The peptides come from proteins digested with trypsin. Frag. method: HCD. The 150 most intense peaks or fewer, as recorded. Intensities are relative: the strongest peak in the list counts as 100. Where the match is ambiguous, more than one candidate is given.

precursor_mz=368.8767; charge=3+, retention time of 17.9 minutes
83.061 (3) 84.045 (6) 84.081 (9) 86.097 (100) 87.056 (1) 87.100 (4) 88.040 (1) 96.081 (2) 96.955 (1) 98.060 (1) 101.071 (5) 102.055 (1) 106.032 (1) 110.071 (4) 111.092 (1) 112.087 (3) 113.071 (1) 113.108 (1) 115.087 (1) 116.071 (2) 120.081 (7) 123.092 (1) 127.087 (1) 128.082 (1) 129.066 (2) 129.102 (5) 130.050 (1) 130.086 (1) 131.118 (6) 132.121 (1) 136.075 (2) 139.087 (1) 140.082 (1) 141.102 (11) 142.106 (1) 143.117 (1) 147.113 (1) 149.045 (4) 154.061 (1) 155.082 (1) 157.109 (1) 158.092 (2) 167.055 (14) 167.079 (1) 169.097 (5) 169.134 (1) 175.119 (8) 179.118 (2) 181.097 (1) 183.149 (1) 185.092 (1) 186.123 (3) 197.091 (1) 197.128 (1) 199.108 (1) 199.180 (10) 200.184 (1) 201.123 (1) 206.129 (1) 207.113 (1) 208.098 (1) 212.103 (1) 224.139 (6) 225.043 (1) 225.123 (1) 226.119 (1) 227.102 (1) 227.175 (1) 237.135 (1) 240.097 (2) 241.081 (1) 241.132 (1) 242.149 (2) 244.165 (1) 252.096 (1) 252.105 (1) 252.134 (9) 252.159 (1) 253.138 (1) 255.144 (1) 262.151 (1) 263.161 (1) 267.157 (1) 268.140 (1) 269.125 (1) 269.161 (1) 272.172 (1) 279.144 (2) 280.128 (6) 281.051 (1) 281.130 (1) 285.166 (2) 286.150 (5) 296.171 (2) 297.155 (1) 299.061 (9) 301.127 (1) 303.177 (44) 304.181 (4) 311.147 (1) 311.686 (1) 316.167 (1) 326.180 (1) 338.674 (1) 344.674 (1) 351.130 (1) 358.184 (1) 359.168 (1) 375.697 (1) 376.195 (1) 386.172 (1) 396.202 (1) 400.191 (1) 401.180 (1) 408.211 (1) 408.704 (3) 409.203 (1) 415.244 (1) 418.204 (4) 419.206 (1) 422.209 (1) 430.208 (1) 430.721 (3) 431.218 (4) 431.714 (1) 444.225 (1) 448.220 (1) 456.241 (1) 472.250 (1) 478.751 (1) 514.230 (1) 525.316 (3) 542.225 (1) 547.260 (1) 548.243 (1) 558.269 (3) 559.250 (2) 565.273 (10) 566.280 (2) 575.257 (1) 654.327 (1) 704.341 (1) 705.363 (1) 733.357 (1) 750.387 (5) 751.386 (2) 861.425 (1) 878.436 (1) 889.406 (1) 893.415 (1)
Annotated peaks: imm. Q-NH3 84.045 | imm. L/I 86.097 | imm. L/I iso1 87.100 | imm. D 88.040 | imm. Q 101.071 | imm. R-NH3 112.087 | imm. F 120.081 | y1-H2O+ 157.109 | y1-NH3+ 158.092 | y1+ 175.119 | a2+ 199.180 | a2+ iso1 200.184 | b2+ 227.175 | LQ internal 242.149 | y2-H2O+ 285.166 | y2-NH3+ 286.150 | y2+ 303.177 | y2+ iso1 304.181 | y5++ 375.697 | y3-H2O+ 400.191 | y3-NH3+ 401.180 | y3+ 418.204 | y3+ iso1 419.206 | y6-H2O++ 430.721 | y6-NH3++ 431.218 | K(cam)FD internal 448.220 | y4-H2O+ 547.260 | y4-NH3+ 548.243 | y4+ 565.273 | y4+ iso1 566.280 | y5-NH3+ 733.357 | y5+ 750.387 | y5+ iso1 751.386 | y6-NH3+ 861.425
Match: LLQK(cam)FDQR
Certainty: 90%
Competing matches: none
Modifications: carbamidomethylation on K4 | Elemental formula: C49H81N15O14 | Error: -0.4 ppm | Share of listed intensity explained: 57% | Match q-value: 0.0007 | Neutral mass: 1103.608 Da | Residues whose order the peaks leave open: none